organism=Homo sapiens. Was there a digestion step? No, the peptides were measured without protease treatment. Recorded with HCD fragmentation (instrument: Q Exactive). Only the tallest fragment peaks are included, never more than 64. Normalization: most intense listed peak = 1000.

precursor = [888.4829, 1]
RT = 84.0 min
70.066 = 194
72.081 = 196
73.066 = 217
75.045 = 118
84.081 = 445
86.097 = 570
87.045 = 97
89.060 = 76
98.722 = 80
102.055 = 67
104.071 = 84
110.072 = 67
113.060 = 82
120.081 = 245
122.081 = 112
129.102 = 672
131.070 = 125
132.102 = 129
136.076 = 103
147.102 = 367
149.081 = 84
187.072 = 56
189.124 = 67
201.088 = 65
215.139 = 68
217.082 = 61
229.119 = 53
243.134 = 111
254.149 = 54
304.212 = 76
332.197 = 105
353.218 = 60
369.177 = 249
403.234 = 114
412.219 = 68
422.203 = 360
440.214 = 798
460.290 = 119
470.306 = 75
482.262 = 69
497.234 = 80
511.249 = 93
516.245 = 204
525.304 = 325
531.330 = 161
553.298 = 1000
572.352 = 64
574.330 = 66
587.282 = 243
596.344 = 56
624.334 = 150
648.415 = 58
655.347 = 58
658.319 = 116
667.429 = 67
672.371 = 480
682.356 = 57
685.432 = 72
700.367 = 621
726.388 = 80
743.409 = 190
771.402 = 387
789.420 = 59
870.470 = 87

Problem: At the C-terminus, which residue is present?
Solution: The residue is valine (V).

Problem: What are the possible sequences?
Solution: [Gln->pyro-Glu]-QEKALFAV - almost certain

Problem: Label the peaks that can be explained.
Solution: 553.30 [b5] | 440.21 [b4] | 700.37 [b6] | 86.10 [imm(L/I)] | 672.37 [a6] | 84.08 [imm(K-NH3)] | 771.40 [b7] | 422.20 [b4-H2O] | 525.30 [a5] | 369.18 [b3] | 120.08 [imm(F)] | 72.08 [imm(V)] | 743.41 [a7] | 460.29 [int. KALF] | 403.23 [int. ALFA] | 332.20 [int. ALF] | 870.47 [precursor-H2O] | 412.22 [a4] | 102.06 [imm(E)] | 189.12 [y2] | 682.36 [b6-H2O]

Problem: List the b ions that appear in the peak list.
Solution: b3, b4, b5, b6 and b7.